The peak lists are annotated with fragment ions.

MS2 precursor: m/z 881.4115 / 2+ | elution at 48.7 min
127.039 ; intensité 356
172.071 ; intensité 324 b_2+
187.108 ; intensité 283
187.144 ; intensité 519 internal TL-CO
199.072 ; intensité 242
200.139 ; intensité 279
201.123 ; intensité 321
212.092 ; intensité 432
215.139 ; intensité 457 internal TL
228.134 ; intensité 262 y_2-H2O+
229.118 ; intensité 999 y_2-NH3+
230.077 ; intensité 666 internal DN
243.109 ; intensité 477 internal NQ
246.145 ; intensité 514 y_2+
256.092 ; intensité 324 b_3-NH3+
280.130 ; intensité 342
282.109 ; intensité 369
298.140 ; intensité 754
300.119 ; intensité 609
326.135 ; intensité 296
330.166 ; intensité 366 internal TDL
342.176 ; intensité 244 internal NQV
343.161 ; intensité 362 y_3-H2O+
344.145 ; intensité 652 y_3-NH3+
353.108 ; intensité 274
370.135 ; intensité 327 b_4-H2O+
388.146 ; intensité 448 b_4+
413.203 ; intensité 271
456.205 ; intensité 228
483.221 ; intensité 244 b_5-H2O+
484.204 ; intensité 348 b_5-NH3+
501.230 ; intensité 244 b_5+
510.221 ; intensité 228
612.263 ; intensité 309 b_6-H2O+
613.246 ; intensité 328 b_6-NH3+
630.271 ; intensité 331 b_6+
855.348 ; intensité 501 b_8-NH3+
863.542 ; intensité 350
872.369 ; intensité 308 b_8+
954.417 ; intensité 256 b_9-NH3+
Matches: {"NGTDLENQVDTTLDNL": "fairly high, 90%"}
Modifications: none | Precursor mass error: +1.1 ppm | Share of listed intensity explained: 64% | Backbone bonds with an ion: 6 of 15 | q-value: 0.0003 | Order not fixed by the main ion series: N1-G2, T3-D4, N7-Q8, V9-D14, N15-L16

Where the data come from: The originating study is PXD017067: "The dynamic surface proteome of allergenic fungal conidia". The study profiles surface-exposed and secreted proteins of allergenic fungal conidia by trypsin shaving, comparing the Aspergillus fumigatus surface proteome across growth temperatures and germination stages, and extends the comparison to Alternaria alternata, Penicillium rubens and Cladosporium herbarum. Experimental condition: organism: Alternaria alternata; material: resting conidia. Peptides were generated by digestion with trypsin. The instrument was Q Exactive.